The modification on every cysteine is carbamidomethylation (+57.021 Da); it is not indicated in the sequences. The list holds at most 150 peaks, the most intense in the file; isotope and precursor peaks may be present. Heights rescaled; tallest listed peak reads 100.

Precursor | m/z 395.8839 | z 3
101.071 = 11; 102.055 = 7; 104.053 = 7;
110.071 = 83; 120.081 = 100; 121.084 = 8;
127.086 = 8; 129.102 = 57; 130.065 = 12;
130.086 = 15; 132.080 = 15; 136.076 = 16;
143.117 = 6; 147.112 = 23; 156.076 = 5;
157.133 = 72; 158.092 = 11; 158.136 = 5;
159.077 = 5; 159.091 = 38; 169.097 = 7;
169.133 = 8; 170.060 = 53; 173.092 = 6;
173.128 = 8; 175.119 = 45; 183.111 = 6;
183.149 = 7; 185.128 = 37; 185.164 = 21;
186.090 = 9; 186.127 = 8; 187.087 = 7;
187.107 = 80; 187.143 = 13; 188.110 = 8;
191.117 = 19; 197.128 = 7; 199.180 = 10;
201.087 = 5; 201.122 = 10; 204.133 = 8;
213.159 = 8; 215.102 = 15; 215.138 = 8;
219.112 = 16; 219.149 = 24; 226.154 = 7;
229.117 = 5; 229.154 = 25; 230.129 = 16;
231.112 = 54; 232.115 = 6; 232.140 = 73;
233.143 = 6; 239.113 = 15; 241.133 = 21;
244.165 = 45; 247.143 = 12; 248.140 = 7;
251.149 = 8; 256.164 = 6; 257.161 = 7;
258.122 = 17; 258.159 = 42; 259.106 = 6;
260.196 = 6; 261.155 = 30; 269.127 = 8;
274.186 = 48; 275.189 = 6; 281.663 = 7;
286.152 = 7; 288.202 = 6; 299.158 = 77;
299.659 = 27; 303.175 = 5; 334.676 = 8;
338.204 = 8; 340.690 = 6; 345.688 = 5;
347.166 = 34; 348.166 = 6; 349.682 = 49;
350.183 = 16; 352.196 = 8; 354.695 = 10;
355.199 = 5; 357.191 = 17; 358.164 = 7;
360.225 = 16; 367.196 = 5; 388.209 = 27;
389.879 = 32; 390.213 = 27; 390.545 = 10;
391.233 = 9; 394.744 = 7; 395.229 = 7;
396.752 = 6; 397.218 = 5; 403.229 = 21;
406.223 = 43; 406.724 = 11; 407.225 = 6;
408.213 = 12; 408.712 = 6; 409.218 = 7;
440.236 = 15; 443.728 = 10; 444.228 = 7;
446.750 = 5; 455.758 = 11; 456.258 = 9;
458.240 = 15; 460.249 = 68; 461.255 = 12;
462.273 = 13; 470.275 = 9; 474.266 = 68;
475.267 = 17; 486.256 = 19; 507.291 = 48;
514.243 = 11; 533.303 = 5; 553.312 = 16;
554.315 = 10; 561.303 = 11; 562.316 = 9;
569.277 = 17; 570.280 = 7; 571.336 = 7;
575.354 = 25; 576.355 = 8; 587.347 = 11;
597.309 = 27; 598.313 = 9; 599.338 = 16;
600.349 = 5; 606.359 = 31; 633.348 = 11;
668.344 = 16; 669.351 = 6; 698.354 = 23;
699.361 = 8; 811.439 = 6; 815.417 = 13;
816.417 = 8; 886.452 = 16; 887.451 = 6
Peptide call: VSLAFFYNPK 0.95
Modified residues: none; Formula: C59H84N12O14; Calculated mass: 1184.6230 Da; Matched intensity: 20%; Backbone bonds with an ion: 6 of 9; Residues the ladder does not order: V1-S2, F6-N8
Interpreted peaks:
- 147.112: y1 +K
- 244.165: y2 +P
- 668.344: y5 +FYN
- 334.676: y5 2+
- 815.417: y6 +F
- 408.213: y6 2+
- 886.452: y7 +A
- 443.728: y7 2+
- 187.107: b2 +VS
- 129.102: y1-H2O
- 130.086: y1-NH3
- 169.097: b2-H2O
- 389.879: prec-H2O 3+
- 120.081: imm. F
- 136.076: imm. Y
- 121.084: imm. F iso1
- 188.110: b2 iso1
- 390.213: prec-H2O 3+ iso1
- 390.545: prec-H2O 3+ iso2
- 408.712: y6 2+ iso1
- 444.228: y7 2+ iso1
- 669.351: y5 iso1
- 816.417: y6 iso1
- 887.451: y7 iso1

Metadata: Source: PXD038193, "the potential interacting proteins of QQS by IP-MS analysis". Taxon: Arabidopsis thaliana. Experimental condition: material: anthers; time: flower stage 12-15; genotype: wild type; extract: anti-FLAG immunoprecipitation. Proteins were proteolysed with trypsin. Spectra were acquired by HCD fragmentation; the instrument was LTQ.